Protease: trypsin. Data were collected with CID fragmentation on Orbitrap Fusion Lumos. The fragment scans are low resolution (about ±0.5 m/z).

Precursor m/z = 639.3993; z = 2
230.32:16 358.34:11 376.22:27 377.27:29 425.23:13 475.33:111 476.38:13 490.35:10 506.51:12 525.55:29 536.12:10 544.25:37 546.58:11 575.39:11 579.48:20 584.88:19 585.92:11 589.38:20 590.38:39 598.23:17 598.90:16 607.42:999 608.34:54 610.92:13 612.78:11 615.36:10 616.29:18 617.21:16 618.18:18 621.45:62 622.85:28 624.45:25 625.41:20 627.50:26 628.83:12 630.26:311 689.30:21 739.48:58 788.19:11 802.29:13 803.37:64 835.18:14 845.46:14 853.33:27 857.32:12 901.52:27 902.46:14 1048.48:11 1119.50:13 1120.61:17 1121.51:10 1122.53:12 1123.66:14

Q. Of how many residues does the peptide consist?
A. The peptide is 7 residues long.

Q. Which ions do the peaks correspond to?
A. y1 (376.22) | b1 (377.27) | y2 (475.33) | y2+i (476.38) | y3 (590.38) | prec-H2O²⁺ (630.26) | y4 (689.30) | b5 (803.37) | y6 (901.52)

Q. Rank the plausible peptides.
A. {"[TMT6plex]-M[Oxidation]VIVDVK[TMT6plex]": "secure"}

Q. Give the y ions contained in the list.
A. y1, y2, y3, y4 and y6.

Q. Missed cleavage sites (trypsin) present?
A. The peptide contains none.